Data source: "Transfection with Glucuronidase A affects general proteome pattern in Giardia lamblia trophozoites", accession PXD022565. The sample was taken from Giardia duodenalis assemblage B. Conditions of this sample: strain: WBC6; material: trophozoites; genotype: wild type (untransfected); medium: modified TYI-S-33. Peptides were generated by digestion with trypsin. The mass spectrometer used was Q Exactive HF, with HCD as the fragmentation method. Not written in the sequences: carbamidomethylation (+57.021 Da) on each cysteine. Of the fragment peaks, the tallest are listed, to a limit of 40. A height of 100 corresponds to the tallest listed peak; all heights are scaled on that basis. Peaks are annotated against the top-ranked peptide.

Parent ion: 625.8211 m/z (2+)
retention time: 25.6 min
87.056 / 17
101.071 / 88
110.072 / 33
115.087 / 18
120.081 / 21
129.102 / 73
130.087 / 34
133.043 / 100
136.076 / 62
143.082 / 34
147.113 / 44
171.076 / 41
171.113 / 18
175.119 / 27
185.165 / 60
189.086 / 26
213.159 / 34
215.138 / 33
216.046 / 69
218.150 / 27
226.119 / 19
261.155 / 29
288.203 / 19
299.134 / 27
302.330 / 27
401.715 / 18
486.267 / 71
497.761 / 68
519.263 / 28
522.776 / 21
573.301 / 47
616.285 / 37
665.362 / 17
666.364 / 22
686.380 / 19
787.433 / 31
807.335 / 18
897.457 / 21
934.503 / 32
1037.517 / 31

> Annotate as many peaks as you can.
immonium Q at 101.071; y1-H2O+ at 129.102; y4+ at 486.267; y5+ at 573.301; y1+ at 147.113; b2-H2O+ at 171.076; y1-NH3+ at 130.087; y8+ at 934.503; y7+ at 787.433; y2+ at 261.155; b3-H2O+ at 299.134; b2+ at 189.086; immonium F at 120.081; y9-H2O++ at 522.776; y6+ at 686.380; immonium N at 87.056

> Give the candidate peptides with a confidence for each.
STQFTLSPQNK
Conf.: 0.99

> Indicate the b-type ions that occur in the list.
b2.

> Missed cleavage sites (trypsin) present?
No, none.